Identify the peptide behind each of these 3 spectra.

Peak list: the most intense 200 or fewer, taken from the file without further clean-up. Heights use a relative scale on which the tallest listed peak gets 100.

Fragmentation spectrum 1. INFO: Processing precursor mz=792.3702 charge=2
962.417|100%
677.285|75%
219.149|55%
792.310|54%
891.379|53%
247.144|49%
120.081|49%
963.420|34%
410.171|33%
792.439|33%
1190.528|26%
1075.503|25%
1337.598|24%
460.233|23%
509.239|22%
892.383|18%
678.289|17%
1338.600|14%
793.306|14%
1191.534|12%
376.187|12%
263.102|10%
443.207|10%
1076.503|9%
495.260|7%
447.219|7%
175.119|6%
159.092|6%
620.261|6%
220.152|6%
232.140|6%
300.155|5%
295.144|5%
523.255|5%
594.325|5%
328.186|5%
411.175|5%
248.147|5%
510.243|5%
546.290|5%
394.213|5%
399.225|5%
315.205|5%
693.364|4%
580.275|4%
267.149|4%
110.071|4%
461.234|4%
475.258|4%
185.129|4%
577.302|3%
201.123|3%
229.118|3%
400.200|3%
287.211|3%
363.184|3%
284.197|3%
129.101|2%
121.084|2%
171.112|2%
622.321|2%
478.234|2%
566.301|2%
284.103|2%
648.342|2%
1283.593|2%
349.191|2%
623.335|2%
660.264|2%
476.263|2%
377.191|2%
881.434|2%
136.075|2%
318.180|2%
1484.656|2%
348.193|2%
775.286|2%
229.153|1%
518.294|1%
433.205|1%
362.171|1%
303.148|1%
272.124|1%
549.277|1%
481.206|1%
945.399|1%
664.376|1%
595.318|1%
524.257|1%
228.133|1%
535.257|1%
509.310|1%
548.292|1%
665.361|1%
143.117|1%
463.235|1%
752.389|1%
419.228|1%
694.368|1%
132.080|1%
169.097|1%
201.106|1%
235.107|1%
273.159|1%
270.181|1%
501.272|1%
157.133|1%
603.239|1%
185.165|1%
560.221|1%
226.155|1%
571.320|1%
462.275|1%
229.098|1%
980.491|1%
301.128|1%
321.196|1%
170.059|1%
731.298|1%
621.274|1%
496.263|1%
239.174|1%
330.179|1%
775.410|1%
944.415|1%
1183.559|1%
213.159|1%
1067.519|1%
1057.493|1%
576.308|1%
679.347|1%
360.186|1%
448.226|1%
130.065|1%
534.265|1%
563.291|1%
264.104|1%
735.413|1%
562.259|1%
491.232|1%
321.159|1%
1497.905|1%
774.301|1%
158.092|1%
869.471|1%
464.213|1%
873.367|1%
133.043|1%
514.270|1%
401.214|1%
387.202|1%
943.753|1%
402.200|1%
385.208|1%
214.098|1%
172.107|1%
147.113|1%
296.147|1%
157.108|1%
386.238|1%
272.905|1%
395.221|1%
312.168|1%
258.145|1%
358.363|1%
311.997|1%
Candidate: VFFDIAVDGC(cam)PMGR [very high, 99%]
Formula: C70H106N18O20S2 | Cleavages seen: 12 of 13
Assigned peaks: 175.119 (y1), 232.140 (y2), 363.184 (y3), 460.233 (y4), 620.261 (y5), 677.285 (y6), 891.379 (y8), 962.417 (y9), 1075.503 (y10), 1190.528 (y11), 1337.598 (y12), 1484.656 (y13), 247.144 (b2), 394.213 (b3), 509.239 (b4), 622.321 (b5), 693.364 (b6), 157.108 (y1-H2O), 158.092 (y1-NH3), 443.207 (y4-NH3), 603.239 (y5-NH3), 660.264 (y6-NH3), 774.301 (y7-H2O), 775.286 (y7-NH3), 873.367 (y8-H2O), 944.415 (y9-H2O), 945.399 (y9-NH3), 1057.493 (y10-H2O), 491.232 (b4-H2O), 219.149 (a2), 594.325 (a5), 665.361 (a6), 143.117 (int. AV-CO), 157.133 (int. IA-CO), 171.112 (int. AV), 185.129 (int. IA), 201.106 (int. PM-CO), 201.123 (int. DI-CO), 229.098 (int. PM), 229.118 (int. DI), 235.107 (int. FD-CO), 263.102 (int. FD), 267.149 (int. FF-CO), 272.124 (int. VDG), 284.197 (int. IAV), 295.144 (int. FF), 300.155 (int. DIA), 376.187 (int. FDI), 399.225 (int. DIAV), 410.171 (int. FFD), 447.219 (int. FDIA), 523.255 (int. FFDI), 120.081 (imm F), 133.043 (imm C(cam)), 121.084 (imm F isotope), 220.152 (a2 isotope), 248.147 (b2 isotope), 264.104 (int. FD isotope), 296.147 (int. FF isotope), 377.191 (int. FDI isotope), 395.221 (b3 isotope), 411.175 (int. FFD isotope), 448.226 (int. FDIA isotope), 461.234 (y4 isotope), 510.243 (b4 isotope), 524.257 (int. FFDI isotope), 595.318 (a5 isotope), 621.274 (y5 isotope), 678.289 (y6 isotope), 694.368 (b6 isotope), 892.383 (y8 isotope), 963.420 (y9 isotope), 1076.503 (y10 isotope), 1191.534 (y11 isotope), 1338.600 (y12 isotope)

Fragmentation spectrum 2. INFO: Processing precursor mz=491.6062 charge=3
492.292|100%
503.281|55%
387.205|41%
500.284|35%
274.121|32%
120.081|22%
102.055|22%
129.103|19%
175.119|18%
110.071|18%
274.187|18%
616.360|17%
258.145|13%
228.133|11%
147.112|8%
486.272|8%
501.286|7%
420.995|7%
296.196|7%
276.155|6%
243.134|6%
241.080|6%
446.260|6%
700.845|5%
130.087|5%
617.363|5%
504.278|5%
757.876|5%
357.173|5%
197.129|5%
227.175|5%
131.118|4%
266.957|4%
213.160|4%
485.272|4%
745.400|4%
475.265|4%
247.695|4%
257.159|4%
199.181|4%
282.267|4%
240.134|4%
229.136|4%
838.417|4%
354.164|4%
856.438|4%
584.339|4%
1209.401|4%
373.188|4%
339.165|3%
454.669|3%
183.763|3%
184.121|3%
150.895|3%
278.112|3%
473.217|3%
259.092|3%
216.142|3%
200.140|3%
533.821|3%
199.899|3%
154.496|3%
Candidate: LC(cam)LLVEELGGLEK [very high, 99%]
Formula: C65H113N15O21S | Cleavages seen: 9 of 12
Assigned peaks: 147.112 (y1), 276.155 (y2), 446.260 (y4), 503.281 (y5), 616.360 (y6), 745.400 (y7), 274.121 (b2), 387.205 (b3), 500.284 (b4), 129.103 (y1-H2O), 130.087 (y1-NH3), 258.145 (y2-H2O), 485.272 (y5-H2O), 856.438 (y8-H2O), 199.181 (int. LL-CO), 213.160 (int. LV), 227.175 (int. LL), 228.133 (int. LGG), 241.080 (int. EE-H2O), 243.134 (int. EL), 259.092 (int. EE), 357.173 (int. ELGG), 486.272 (int. C(cam)LLV), 102.055 (imm E), 229.136 (int. LGG isotope), 501.286 (b4 isotope), 504.278 (y5 isotope), 617.363 (y6 isotope)

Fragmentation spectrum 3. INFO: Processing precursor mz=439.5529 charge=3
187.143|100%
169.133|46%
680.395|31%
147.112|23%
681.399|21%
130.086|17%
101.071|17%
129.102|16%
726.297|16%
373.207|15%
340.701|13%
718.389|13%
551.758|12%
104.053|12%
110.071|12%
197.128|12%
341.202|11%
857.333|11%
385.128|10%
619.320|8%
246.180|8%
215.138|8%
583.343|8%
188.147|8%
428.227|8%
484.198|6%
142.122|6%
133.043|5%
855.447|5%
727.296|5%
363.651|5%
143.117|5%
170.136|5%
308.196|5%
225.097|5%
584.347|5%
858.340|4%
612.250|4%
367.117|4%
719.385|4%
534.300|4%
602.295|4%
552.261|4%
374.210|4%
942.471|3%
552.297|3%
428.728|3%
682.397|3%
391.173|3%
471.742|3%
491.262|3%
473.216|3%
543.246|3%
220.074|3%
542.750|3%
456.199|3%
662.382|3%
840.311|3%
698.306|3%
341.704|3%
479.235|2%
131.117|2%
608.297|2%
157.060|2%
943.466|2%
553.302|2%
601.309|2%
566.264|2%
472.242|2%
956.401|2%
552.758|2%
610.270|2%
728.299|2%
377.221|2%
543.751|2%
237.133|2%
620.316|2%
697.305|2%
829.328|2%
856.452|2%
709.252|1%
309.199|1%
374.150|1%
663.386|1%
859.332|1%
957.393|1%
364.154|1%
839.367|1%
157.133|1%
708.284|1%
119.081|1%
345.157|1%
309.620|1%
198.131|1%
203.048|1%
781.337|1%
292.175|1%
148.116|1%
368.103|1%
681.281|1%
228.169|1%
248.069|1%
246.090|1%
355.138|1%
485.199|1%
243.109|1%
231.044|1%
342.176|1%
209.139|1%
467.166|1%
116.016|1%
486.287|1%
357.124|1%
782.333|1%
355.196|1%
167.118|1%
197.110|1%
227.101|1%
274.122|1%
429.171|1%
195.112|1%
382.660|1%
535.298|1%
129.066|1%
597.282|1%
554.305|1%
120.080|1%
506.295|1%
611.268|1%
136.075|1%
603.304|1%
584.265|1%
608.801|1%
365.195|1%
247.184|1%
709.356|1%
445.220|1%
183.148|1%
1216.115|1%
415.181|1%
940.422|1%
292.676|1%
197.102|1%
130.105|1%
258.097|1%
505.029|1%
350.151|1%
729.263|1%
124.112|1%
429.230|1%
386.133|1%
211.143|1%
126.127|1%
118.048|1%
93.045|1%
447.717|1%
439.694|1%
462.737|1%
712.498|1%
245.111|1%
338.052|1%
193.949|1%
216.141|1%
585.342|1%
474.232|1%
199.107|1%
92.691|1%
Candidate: TIC(cam)SHVQNMVK [very high, 99%]
Formula: C54H93N17O17S2 | Cleavages seen: 10 of 10
Assigned peaks: 147.112 (y1), 246.180 (y2), 377.221 (y3), 491.262 (y4), 619.320 (y5), 718.389 (y6), 855.447 (y7), 428.227 (y7++), 942.471 (y8), 471.742 (y8++), 551.758 (y9++), 608.297 (y10++), 215.138 (b2), 940.422 (b8), 129.102 (y1-H2O), 130.086 (y1-NH3), 228.169 (y2-H2O), 474.232 (y4-NH3), 602.295 (y5-NH3), 462.737 (y8-H2O++), 542.750 (y9-H2O++), 543.246 (y9-NH3++), 197.128 (b2-H2O), 187.143 (a2), 197.102 (int. SH-CO), 209.139 (int. HV-CO), 220.074 (int. C(cam)S-CO), 225.097 (int. SH), 237.133 (int. HV), 243.109 (int. QN), 246.090 (int. NM), 248.069 (int. C(cam)S), 274.122 (int. IC(cam)), 342.176 (int. VQN), 345.157 (int. NMV), 365.195 (int. HVQ), 367.117 (int. C(cam)SH-H2O), 374.150 (int. QNM), 385.128 (int. C(cam)SH), 473.216 (int. VQNM), 479.235 (int. HVQN), 484.198 (int. C(cam)SHV), 101.071 (imm Q), 104.053 (imm M), 110.071 (imm H), 133.043 (imm C(cam)), 130.105 (y1-H2O isotope), 148.116 (y1 isotope), 188.147 (a2 isotope), 198.131 (b2-H2O isotope), 216.141 (b2 isotope), 247.184 (y2 isotope), 386.133 (int. C(cam)SH isotope), 428.728 (y7++ isotope), 429.230 (y7++ 2nd isotope), 472.242 (y8++ isotope), 485.199 (int. C(cam)SHV isotope), 543.751 (y9-NH3++ isotope), 552.261 (y9++ isotope), 552.758 (y9++ 2nd isotope), 603.304 (y5-NH3 isotope), 608.801 (y10++ isotope), 620.316 (y5 isotope), 719.385 (y6 isotope), 856.452 (y7 isotope), 943.466 (y8 isotope)

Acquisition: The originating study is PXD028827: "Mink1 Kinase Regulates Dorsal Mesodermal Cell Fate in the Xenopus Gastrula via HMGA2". Origin (species): Xenopus tropicalis. The measurements were made on LTQ Orbitrap Elite.